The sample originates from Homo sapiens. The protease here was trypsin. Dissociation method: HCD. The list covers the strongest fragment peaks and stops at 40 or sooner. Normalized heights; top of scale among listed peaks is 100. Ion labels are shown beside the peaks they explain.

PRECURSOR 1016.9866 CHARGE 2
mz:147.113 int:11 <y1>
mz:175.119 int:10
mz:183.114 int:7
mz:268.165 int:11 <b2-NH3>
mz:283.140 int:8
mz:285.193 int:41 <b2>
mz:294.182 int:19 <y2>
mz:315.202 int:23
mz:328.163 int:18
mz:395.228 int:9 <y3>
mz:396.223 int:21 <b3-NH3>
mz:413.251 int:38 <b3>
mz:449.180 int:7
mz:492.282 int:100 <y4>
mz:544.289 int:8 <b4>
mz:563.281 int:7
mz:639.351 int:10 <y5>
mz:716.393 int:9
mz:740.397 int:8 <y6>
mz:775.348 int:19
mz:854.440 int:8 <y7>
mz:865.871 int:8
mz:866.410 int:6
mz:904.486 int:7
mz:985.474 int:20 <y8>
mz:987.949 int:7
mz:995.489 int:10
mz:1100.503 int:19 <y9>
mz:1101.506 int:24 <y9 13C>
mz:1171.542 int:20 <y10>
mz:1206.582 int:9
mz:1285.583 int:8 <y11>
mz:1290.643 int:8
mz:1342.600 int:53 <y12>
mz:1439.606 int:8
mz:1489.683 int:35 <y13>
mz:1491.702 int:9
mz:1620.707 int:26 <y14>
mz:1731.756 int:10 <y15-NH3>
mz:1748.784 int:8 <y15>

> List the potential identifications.
(carb)-LKQMFGNADMNTFPTFK (0.99)